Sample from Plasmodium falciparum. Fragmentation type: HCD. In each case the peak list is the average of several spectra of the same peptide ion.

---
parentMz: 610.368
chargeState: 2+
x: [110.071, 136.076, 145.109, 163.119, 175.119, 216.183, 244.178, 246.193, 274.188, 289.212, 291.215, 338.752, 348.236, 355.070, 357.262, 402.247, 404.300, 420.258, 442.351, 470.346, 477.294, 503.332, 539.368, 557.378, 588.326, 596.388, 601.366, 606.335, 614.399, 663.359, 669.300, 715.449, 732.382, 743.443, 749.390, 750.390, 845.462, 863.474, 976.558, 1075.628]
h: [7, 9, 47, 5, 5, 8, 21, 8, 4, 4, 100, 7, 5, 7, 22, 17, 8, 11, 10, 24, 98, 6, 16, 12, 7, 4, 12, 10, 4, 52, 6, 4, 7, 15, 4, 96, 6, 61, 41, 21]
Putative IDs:
- (+144.10)-VILSGEWK(+144.10): 99%
PTMs: an iTRAQ 4-plex tag on the N-terminus and an iTRAQ 4-plex tag on K8 | Chemical formula: C52[13C]6H94N12[15N]2O14
What each peak is:
291.215  y1
477.294  y2
606.335  y3
663.359  y4
750.390  y5
863.474  y6
976.558  y7
244.178  b1
357.262  b2
470.346  b3
557.378  b4
614.399  b5
743.443  b6
274.188  y1-NH3
588.326  y3-H2O
732.382  y5-H2O
845.462  y6-H2O
539.368  b4-H2O
596.388  b5-H2O
216.183  a1
442.351  a3
715.449  a6
601.366  parent-H2O^2+
145.109  whole tag